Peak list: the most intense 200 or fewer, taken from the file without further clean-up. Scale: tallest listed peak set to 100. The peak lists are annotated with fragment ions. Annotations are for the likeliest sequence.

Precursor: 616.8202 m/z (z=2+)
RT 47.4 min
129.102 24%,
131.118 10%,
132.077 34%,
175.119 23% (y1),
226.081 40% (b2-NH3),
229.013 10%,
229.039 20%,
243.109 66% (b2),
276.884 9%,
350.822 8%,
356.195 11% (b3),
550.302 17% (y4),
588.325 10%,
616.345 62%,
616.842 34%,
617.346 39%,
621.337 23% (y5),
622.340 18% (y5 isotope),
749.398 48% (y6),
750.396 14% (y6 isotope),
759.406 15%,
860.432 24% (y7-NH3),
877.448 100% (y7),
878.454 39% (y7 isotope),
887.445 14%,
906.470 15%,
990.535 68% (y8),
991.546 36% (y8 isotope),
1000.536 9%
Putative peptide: NQIQQAFVER, probability 0.99
Theoretical neutral mass: 1231.6309 Da | Precursor error: -4.1 ppm | Share of listed intensity explained: 63% | Bond coverage: 6 of 9 | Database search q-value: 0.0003 | Measured neutral mass: 1231.626 Da | Stretches of unproven order: N1-Q2, F7-E9

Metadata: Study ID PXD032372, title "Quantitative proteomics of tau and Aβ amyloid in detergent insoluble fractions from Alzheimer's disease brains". The sample was taken from Homo sapiens. Sample details: material: frontal cortex; clinical group: Alzheimer's disease. Digestion of the proteins employed trypsin. How were the spectra acquired? On Orbitrap Eclipse, using HCD.